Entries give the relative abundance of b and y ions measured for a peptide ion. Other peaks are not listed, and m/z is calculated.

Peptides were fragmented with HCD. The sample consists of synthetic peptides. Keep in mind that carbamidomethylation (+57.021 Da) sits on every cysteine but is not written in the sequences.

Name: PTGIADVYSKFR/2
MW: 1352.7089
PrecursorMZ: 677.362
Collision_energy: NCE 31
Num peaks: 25
175.119 90 y1
199.108 290 b2
256.129 460 b3
322.187 70 y2
369.213 260 b4
400.227 10 y6++
440.250 90 b5
450.282 50 y3
457.740 20 y7++
493.259 90 y8++
537.314 160 y4
549.801 50 y9++
555.277 140 b6
578.311 270 y10++
628.835 390 y11++
654.346 40 b7
700.378 410 y5
799.446 360 y6
817.409 10 b8
914.473 460 y7
985.510 999 y8
1098.594 100 y9
1155.616 569 y10
1179.604 10 b11
1256.663 290 y11

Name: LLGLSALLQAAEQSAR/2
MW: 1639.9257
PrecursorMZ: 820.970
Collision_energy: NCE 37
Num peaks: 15
175.119 430 y1
227.175 400 b2
284.197 789 b3
333.188 180 y3
461.247 210 y4
555.350 210 b6
590.289 120 y5
661.326 370 y6
732.363 699 y7
860.422 859 y8
973.506 999 y9
1086.590 529 y10
1157.627 480 y11
1244.659 919 y12
1414.765 390 y14

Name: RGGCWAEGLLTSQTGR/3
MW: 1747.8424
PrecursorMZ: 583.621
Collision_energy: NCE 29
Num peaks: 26
175.119 30 y1
216.095 70 b4++
232.140 40 y2
309.134 50 b5++
325.167 30 y6++
333.188 100 y3
344.653 80 b6++
381.709 40 y7++
409.174 50 b7++
431.182 50 b4
437.685 180 b8++
461.247 140 y4
494.227 100 b9++
548.279 410 y5
550.769 20 b10++
601.293 80 b11++
617.261 130 b5
649.326 999 y6
688.298 150 b6
762.410 450 y7
817.341 120 b7
874.362 539 b8
932.516 110 y9
987.447 470 b9
1061.559 60 y10
1100.531 70 b10

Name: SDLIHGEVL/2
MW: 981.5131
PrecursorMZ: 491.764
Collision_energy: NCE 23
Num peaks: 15
132.102 579 y1
203.066 130 b2
231.170 150 y2
316.150 50 b3
376.682 90 b7++
390.734 30 y7++
426.217 110 b8++
554.293 60 y5
566.293 60 b5
623.315 30 b6
667.377 90 y6
752.357 599 b7
780.461 170 y7
851.426 999 b8
895.488 30 y8

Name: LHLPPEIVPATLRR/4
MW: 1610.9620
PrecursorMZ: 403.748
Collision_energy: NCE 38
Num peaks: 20
175.119 300 y1
238.485 20 y6+++
251.150 260 b2
273.180 20 y4++
308.698 60 y5++
309.203 20 y8+++
331.220 10 y2
357.224 999 y6++
364.234 370 b3
406.759 170 y7++
461.287 50 b4
463.301 70 y8++
527.822 30 y9++
545.352 40 y4
558.340 40 b5
576.348 10 y10++
616.389 70 y5
687.382 70 b6
713.442 90 y6
800.466 20 b7

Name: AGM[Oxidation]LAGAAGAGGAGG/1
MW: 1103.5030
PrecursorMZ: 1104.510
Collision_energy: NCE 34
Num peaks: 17
129.066 90 b2
133.061 77 y2
204.098 102 y3
261.119 192 y4
276.101 999 b3
318.141 500 y5
389.178 717 y6
446.199 435 y7
460.222 461 b5
517.244 986 b6
588.281 730 b7
645.295 320 y10
659.318 307 b8
716.332 384 y11
787.377 115 b10
844.398 77 b11
901.420 77 b12

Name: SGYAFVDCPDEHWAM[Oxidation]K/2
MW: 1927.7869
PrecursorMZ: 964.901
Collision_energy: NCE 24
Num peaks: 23
294.148 250 y2
308.124 500 b3
365.185 333 y3
379.161 666 b4
526.230 583 b5
551.265 333 y4
625.298 416 b6
688.324 250 y5
702.290 166 y11++
740.325 250 b7
775.824 416 y12++
811.342 250 y13++
817.366 333 y6
892.874 83 y14++
900.356 166 b8
1029.446 666 y8
1189.476 583 y9
1241.478 166 b11
1304.503 999 y10
1378.537 166 b12
1403.572 583 y11
1550.640 166 y12
1564.616 166 b13

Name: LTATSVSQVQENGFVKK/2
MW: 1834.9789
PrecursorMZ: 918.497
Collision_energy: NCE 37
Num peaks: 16
147.113 130 y1
215.139 350 b2
275.208 430 y2
374.276 190 y3
387.224 130 b4
521.345 100 y4
578.366 290 y5
692.409 360 y6
821.452 290 y7
949.510 310 y8
1048.579 480 y9
1176.637 170 y10
1263.669 999 y11
1362.738 250 y12
1449.770 210 y13
1550.817 110 y14

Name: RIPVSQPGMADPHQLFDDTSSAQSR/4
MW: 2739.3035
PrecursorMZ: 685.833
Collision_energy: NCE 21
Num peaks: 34
184.126 53 b3++
233.660 53 b4++
262.151 26 y2
270.192 53 b2
277.176 53 b5++
318.159 53 y6++
341.206 131 b6++
390.210 79 y3
418.243 105 b8++
461.247 105 y4
466.314 263 b4
483.763 131 b9++
548.279 237 y5
553.346 105 b5
576.795 53 b11++
635.311 237 y6
677.815 79 y12++
681.404 841 b6
687.309 999 y19+++
702.674 131 b19+++
736.358 79 y7
794.871 473 y14++
814.422 79 b15++
835.478 79 b8
851.385 26 y8
887.903 184 y16++
945.470 53 b17++
953.423 105 y17++
966.412 26 y9
981.934 105 y18++
1002.983 79 b18++
1030.461 973 y19++
1053.507 79 b19++
1152.583 26 b11

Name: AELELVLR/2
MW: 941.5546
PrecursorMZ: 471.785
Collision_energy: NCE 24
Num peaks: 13
175.119 60 y1
201.087 669 b2
288.203 120 y2
314.171 120 b3
371.745 170 y6++
387.271 210 y3
443.214 60 b4
500.355 480 y4
556.298 30 b5
629.398 639 y5
655.366 20 b6
742.482 999 y6
871.525 30 y7